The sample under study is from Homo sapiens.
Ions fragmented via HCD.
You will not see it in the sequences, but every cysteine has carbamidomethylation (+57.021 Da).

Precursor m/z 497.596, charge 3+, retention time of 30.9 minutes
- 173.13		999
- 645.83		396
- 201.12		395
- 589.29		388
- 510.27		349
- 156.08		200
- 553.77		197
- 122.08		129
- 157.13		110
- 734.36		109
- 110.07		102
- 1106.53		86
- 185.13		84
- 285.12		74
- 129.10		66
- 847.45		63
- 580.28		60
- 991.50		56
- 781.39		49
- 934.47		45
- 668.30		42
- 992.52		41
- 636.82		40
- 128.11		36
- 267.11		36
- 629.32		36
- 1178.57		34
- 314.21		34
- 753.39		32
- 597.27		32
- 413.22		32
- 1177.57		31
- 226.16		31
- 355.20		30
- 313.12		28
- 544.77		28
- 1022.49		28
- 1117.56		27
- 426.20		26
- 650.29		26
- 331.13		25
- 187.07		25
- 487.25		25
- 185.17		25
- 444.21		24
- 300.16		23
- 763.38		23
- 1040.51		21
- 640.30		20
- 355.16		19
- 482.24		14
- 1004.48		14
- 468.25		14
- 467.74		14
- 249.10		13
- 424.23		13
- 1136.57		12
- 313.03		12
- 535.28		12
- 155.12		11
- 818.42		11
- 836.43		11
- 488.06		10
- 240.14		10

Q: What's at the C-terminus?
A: That is histidine (H).

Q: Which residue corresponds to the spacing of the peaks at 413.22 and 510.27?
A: Delta = 97.05; match: proline (P) (residue mass 97.05).

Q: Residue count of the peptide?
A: It contains 14 residues.

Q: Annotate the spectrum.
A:
- 173.13: a2
- 645.83: y12++
- 201.12: b2
- 589.29: y11++
- 510.27: y4
- 156.08: y1
- 553.77: y10++
- 157.13: int. IA-CO
- 734.36: y6
- 110.07: immonium H
- 1106.53: y10
- 185.13: int. IA
- 285.12: y2
- 847.45: y7
- 580.28: y11-H2O++
- 991.50: y9
- 636.82: y12-H2O++
- 267.11: y2-H2O
- 629.32: y5-H2O
- 1178.57: y11 13C
- 314.21: b3
- 413.22: y3
- 1177.57: y11
- 226.16: int. PK
- 355.20: int. PKE
- 544.77: y10-H2O++
- 331.13: int. ADGS
- 187.07: int. AD
- 487.25: y9-H2O++
- 300.16: int. IAD
- 468.25: y8++ 13C
- 467.74: y8++
- 424.23: y7++

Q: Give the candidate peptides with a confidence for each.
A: TVIADGSLSHPKEH (0.99)

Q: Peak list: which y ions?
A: y1, y2, y3, y4, y6, y7, y8, y9, y10, y11 and y12.

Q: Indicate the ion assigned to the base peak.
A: m/z 173.13: a2, the first 2 residues (TV), charge 1+, minus CO.

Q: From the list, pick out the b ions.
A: b2 and b3.